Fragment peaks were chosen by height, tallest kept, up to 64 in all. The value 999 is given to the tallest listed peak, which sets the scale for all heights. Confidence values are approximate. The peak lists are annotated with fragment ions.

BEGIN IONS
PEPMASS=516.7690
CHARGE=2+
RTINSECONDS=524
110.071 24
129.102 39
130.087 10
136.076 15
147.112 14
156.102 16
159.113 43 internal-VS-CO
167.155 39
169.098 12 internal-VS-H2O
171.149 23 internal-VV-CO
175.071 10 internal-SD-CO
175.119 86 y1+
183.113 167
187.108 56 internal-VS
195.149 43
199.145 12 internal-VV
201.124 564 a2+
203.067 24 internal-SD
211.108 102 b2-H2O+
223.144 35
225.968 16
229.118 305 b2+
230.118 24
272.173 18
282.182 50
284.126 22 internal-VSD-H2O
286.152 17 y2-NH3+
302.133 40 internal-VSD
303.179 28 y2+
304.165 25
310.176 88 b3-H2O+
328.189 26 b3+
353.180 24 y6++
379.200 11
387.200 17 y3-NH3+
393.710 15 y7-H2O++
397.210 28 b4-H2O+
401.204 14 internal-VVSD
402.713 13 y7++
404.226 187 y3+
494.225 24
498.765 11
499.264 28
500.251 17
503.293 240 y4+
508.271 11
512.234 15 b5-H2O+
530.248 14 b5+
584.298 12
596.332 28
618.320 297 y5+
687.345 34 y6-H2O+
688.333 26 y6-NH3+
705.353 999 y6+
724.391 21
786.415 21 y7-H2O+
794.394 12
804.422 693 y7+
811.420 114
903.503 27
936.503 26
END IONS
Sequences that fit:
1. EVVSDVTQR (0.99)
Mods: none; Calculated monoisotopic mass: 1031.5247 Da; Mass error: -1.2 ppm; Intensity explained: 82%; Precursor neutral mass: 1031.523 Da; Residues whose order the peaks leave open: E1-V2

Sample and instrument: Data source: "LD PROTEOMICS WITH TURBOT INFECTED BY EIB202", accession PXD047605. Derived from Scophthalmus maximus. Sample conditions: material: liver lipid droplets; time: 48 hours post-injection; treatment: PBS injection (control). The proteins were cleaved with trypsin. Peptides were fragmented with HCD and the spectra were recorded on Q Exactive HF.